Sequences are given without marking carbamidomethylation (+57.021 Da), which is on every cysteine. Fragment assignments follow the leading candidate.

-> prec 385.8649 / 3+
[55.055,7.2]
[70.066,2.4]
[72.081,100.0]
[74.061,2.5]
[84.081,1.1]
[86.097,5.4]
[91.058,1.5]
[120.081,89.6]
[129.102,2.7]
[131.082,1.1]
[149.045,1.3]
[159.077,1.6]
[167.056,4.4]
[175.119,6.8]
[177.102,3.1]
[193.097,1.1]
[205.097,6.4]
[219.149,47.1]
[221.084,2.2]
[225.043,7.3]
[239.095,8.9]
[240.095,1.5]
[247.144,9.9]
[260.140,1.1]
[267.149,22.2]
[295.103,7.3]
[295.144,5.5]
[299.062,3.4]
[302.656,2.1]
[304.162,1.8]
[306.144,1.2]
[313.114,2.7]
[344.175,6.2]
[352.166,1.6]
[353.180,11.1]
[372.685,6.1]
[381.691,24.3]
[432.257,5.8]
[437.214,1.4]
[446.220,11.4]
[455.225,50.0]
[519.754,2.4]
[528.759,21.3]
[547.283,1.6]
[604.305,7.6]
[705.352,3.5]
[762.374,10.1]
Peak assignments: y1 +R (175.119) | y2 +E (304.162) | y3 +K (432.257) | y4 +D (547.283) | y5 +G (604.305) | y5++ (302.656) | y6 +T (705.352) | y6++ (353.180) | y7 +G (762.374) | y7++ (381.691) | y8++ +F (455.225) | y9++ +F (528.759) | b2 +VF (247.144) | y6-H2O++ (344.175) | y7-H2O++ (372.685) | y8-H2O++ (446.220) | y9-H2O++ (519.754) | a2 (219.149) | int GT-CO (131.082) | int GT (159.077) | int FG-CO (177.102) | int FG (205.097) | int FF-CO (267.149) | int FF (295.144) | int FGT (306.144) | int FFG (352.166) | V immonium (72.081) | T immonium (74.061) | K-NH3 immonium (84.081) | F immonium (120.081)
Proposed sequence: VFFGTGDKER
Conf.: 0.99
Modifications: none; Bonds covered: 9 of 9; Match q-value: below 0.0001; Protein match: Voltage-gated potassium channel protein beta-2 subunit (CNAG_04209, J9VR76); Taxon: Cryptococcus neoformans; Measured neutral mass: 1154.573 Da; Order not fixed by the main ion series: none

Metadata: The sample was prepared from Cryptococcus neoformans VNI. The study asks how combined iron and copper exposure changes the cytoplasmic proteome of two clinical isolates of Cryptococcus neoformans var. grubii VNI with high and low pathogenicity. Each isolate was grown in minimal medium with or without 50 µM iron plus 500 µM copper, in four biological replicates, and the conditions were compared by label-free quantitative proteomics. The sample: strain: clinical isolate 2807 (VNI); material: cytoplasmic protein extract of yeast cells; medium: minimal medium. Digestion of the proteins employed trypsin. These spectra were measured on Q Exactive HF.